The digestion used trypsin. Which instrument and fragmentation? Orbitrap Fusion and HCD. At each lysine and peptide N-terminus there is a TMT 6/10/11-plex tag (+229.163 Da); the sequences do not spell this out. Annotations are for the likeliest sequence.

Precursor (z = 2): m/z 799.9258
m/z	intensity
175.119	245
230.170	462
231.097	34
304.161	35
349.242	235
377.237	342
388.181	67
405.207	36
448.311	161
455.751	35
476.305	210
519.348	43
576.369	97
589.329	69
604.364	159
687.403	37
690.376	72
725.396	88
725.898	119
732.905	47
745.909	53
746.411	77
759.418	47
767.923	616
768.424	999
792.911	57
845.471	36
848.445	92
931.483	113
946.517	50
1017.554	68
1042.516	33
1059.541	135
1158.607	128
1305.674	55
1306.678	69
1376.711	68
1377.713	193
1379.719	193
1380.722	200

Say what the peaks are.
| m/z | ion |
|---|---|
| 175.12 | y1 |
| 304.16 | y2 |
| 405.21 | y3 |
| 589.33 | y5 |
| 690.38 | y6 |
| 848.45 | y8 |
| 377.24 | b1 |
| 476.31 | b2 |
| 604.36 | b3 |
| 388.18 | y3-NH3 |
| 931.48 | y9-CH4SO |
| 1059.54 | y10-CH4SO |
| 1158.61 | y11-CH4SO |
| 687.40 | b4-CH4SO |
| 845.47 | b6-CH4SO |
| 946.52 | b7-CH4SO |
| 1017.55 | b8-CH4SO |
| 349.24 | a1 |
| 448.31 | a2 |
| 576.37 | a3 |
| 767.92 | precursor-CH4SO++ |
| 230.17 | cleaved tag |
| 768.42 | precursor-CH4SO++ iso1 |

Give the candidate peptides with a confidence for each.
FVQM[Oxidation]GTTAITER
Confidence: confident